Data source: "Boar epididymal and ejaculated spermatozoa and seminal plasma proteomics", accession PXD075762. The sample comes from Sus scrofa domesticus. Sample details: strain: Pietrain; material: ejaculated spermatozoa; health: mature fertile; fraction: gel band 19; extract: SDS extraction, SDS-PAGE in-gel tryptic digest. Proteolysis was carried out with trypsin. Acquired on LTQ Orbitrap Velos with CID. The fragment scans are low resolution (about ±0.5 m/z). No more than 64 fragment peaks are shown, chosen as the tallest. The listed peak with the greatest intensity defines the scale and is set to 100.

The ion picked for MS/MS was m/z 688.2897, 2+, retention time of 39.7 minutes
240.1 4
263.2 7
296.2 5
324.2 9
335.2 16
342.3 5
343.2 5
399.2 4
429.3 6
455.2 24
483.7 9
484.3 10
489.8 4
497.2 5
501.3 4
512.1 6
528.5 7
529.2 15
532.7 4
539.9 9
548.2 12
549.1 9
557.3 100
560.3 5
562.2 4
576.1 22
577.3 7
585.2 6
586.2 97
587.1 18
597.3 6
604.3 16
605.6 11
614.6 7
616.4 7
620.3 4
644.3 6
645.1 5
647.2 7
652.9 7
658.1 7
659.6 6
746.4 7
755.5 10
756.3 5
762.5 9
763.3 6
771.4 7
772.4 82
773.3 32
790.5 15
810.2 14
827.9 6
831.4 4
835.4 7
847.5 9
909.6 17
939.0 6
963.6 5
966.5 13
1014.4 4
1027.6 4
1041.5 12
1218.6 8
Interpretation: FDFGHWGH[Carbamidomethyl]C[Carbamidomethyl]R (90%)
Monoisotopic mass: 1374.5676 Da
Share of listed intensity explained: 62%
Bond coverage: 7 of 9
Residues whose order the peaks leave open: F1-D2, C9-R10
Annotated peaks: [(263.2, "b2"), (335.2, "y2"), (455.2, "y6++"), (483.7, "y7++"), (529.2, "y3"), (557.3, "y8++"), (586.2, "y4"), (587.1, "y4 13C"), (604.3, "b5"), (755.5, "y5-NH3"), (756.3, "y5-NH3 13C"), (772.4, "y5"), (773.3, "y5 13C"), (790.5, "b6"), (847.5, "b7"), (909.6, "y6"), (966.5, "y7"), (1041.5, "b8")]